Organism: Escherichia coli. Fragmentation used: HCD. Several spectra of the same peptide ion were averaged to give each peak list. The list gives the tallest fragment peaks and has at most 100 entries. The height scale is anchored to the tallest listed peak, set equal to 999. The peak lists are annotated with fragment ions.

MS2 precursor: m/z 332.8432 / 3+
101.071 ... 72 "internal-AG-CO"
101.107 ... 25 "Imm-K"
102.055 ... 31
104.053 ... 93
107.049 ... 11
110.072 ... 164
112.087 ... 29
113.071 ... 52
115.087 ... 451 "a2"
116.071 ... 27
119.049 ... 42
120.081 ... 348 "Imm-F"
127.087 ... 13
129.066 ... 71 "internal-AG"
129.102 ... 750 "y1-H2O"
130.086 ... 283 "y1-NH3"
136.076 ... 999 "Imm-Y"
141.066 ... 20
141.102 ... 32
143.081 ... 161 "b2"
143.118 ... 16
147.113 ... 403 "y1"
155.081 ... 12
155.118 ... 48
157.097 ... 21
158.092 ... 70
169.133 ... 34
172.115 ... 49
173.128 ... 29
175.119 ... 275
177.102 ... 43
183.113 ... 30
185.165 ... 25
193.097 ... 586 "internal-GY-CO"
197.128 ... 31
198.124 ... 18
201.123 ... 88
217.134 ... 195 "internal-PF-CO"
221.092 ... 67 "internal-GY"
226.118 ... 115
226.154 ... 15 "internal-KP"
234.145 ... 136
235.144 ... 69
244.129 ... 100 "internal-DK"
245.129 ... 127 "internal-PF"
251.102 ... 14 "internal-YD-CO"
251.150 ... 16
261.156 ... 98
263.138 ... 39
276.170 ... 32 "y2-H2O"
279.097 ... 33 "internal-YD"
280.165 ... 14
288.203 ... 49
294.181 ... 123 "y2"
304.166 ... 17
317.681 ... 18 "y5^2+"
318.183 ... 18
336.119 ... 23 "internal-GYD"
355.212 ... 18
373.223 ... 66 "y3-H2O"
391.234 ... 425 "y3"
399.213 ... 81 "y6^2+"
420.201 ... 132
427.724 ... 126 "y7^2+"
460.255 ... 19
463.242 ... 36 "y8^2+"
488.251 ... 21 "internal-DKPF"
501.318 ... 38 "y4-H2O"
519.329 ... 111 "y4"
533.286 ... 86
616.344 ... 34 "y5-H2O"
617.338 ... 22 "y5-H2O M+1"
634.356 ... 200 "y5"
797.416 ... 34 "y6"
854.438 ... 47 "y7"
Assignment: AAGYDKPFK
Certainty: 99%
Alternatives: none
Elemental formula: C47H69N11O13; Monoisotopic mass: 995.5076 Da; Matched intensity: 74%; Bonds covered: 8 of 8; Protein: ADP-L-glycero-D-manno-heptose-6-epimerase (hldD, P67910); Species: Escherichia coli; Residues whose order the peaks leave open: none